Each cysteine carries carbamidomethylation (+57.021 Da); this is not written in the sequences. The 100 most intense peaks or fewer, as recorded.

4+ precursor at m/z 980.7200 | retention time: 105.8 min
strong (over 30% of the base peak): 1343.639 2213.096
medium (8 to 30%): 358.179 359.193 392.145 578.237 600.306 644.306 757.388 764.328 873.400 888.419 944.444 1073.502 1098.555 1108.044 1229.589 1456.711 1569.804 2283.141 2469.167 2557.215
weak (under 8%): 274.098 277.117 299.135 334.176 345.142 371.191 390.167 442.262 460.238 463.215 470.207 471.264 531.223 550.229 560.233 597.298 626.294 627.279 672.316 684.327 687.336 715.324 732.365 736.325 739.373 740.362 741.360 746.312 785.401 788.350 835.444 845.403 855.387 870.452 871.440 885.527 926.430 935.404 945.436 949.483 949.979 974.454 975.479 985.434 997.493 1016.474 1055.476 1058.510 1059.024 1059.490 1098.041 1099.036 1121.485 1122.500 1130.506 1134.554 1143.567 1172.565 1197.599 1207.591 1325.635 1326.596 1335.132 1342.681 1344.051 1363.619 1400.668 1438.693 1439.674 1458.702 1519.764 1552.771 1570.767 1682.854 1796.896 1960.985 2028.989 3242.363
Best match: SVFEDWPLM[Oxidation]LESGEAPSMTNILINGVGQFGSHTPDK (secure, 99%)
Modified residues: oxidation on M9
Formula: C173H263N43O57S2
Precursor mass error: +1.6 ppm
Explained intensity: 75%
Bond coverage: 26 of 35
Species: Sordaria macrospora
Neutral mass: 3918.851 Da
Stretches of unproven order: S1-F3, P7-L8, L10-E11, S12-A15, P34-K36
Marked peaks: 359.193 (y3); 460.238 (y4); 597.298 (y5); 684.327 (y6); 741.360 (y7); 888.419 (y8); 1016.474 (y9); 1073.502 (y10); 1172.565 (y11); 1229.589 (y12); 1343.639 (y13); 672.316 (y13++); 1456.711 (y14); 1569.804 (y15); 785.401 (y15++); 1682.854 (y16); 1796.896 (y17); 949.483 (y18++); 2028.989 (y19); 1058.510 (y20++); 2213.096 (y21); 2557.215 (y25); 334.176 (b3); 463.215 (b4); 578.237 (b5); 764.328 (b6); 974.454 (b8); 1121.485 (b9); 1363.619 (b11); 1055.476 (y10-H2O); 1325.635 (y13-H2O); 1326.596 (y13-NH3); 1438.693 (y14-H2O); 1439.674 (y14-NH3); 1552.771 (y15-NH3); 1098.041 (y21-H2O++); 1098.555 (y21-NH3++); 1335.132 (y26-NH3++); 560.233 (b5-H2O); 746.312 (b6-H2O); 736.325 (a6); 277.117 (internal FE); 345.142 (internal SGEA); 358.179 (internal PLM[Oxidation]); 390.167 (internal M[Oxidation]LE); 392.145 (internal FED); 442.262 (internal TNIL); 471.264 (internal PLM[Oxidation]L); 531.223 (internal PSMTN); 600.306 (internal PLM[Oxidation]LE); 644.306 (internal PSMTNI); 687.336 (internal PLM[Oxidation]LES); 949.979 (y18++ iso1)

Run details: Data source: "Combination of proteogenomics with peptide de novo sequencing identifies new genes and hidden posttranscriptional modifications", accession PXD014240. This sample is of Sordaria macrospora origin. Experimental condition: strain: R19027 (wild type); genotype: wild type; genome: PRJNA391581; material: mycelium; time: 7 days; medium: BMM liquid medium; method: trypsin digestion, pH 8. Protease: trypsin.